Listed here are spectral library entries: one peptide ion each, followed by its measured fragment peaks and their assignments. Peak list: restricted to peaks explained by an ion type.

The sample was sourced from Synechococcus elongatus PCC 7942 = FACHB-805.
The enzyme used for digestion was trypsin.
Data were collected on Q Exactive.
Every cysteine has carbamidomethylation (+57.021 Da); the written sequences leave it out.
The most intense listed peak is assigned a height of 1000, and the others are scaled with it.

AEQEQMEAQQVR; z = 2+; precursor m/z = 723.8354
101.0713 : 1000 (immonium Q)
102.0553 : 344 (immonium E)
158.0923 : 88 (y1-NH3)
173.0919 : 639 (a2)
175.1188 : 561 (y1)
200.1027 : 67 (internal AQ)
201.0868 : 512 (b2)
230.1133 : 159 (internal EQ-CO)
240.0976 : 495 (internal EQ-H2O)
243.0793 : 31 (internal ME-H2O)
257.1235 : 80 (internal QQ)
257.1601 : 55 (y2-NH3)
258.1081 : 495 (internal EQ)
261.0900 : 103 (internal ME)
274.1868 : 225 (y2)
311.1345 : 125 (b3-H2O)
312.1180 : 56 (b3-NH3)
328.1610 : 73 (internal AQQ)
329.1450 : 339 (b3)
332.1265 : 34 (internal MEA)
368.1572 : 118 (internal QEQ-H2O)
371.1382 : 58 (internal EQM-H2O)
385.2182 : 65 (y3-NH3)
386.1669 : 138 (internal QEQ)
389.1459 : 84 (internal EQM)
402.2454 : 287 (y3)
440.1758 : 61 (b4-H2O)
457.2042 : 54 (internal EAQQ)
458.1871 : 132 (b4)
460.1850 : 33 (internal QMEA)
486.2376 : 63 (y8-H2O++)
513.2767 : 73 (y4-NH3)
530.3038 : 256 (y4)
584.3141 : 72 (y5-NH3)
601.3409 : 761 (y5)
614.7896 : 193 (y10-H2O++)
712.3695 : 80 (y6-H2O)
730.3831 : 857 (y6)
861.4236 : 770 (y7)
971.4686 : 135 (y8-H2O)
972.4575 : 181 (y8-NH3)
989.4818 : 646 (y8)
1100.5084 : 91 (y9-H2O)
1118.5236 : 587 (y9)
1229.5613 : 124 (y10-NH3)
1246.5814 : 100 (y10)
Estimated confidence: 0.99

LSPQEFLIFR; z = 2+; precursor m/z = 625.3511
101.0712 : 237 (immonium Q)
102.0554 : 88 (immonium E)
120.0810 : 648 (immonium F)
173.1283 : 290 (a2)
175.1189 : 398 (y1)
198.1236 : 300 (internal PQ-CO)
201.1232 : 177 (b2)
226.1185 : 790 (internal PQ)
261.1591 : 101 (internal FL)
305.1602 : 136 (y2-NH3)
322.1871 : 247 (y2)
355.1606 : 268 (internal PQE)
435.2710 : 212 (y3)
467.7615 : 208 (y7-H2O++)
516.7798 : 182 (y8-NH3++)
525.2927 : 295 (y8++)
548.3545 : 254 (y4)
695.4235 : 659 (y5)
824.4656 : 1000 (y6)
935.5040 : 280 (y7-NH3)
952.5244 : 575 (y7)
1049.5764 : 345 (y8)
Estimated confidence: 0.99